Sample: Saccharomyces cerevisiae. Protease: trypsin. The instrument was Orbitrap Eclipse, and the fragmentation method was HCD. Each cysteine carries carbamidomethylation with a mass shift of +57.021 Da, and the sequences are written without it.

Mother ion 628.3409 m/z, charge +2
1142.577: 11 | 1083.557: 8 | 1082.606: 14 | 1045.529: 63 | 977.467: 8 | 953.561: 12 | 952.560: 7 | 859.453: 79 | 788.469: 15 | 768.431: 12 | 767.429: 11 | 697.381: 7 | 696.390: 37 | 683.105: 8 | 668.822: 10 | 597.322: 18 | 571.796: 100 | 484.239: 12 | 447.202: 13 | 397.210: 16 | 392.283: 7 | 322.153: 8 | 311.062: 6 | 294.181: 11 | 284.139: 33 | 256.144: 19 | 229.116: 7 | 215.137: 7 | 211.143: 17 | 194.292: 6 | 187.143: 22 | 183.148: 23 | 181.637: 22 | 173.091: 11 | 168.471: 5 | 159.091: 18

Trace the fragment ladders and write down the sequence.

Neutral precursor mass: 1254.667 Da, from m/z 628.3409 at charge 2+.

y ladder from the C-terminus, baseline water + proton = 19.018:
y 397.210: +378.192 = a gap of unknown composition
y 484.239: +87.029 = S
y 597.322: +113.083 = L/I
y 696.390: +99.068 = V
y 859.453: +163.063 = Y
y 1045.529: +186.076 = W
y 1142.577: +97.048 = P
Spacing between the final y ion and MH+: 113.10 = L/I

Together the steps give LPWYVLS[378.192 Da], with each open stretch written as its mass. I and L are not distinguished.

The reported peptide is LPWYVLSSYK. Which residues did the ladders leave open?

SYK accounts for the 378.192 gap (calc. 378.190).
The peptide's calculated mass is 1254.665 Da.

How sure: 99%
Fragment annotation: 571.80 = y9²⁺, 859.45 = y7, 1045.53 = y8, 696.39 = y6, 284.14 = int(PW), 183.15 = a2, 256.14 = int(PW-CO), 159.09 = immonium W, 597.32 = y5, 211.14 = b2, 397.21 = y3, 447.20 = int(PWY), 484.24 = y4, 1142.58 = y9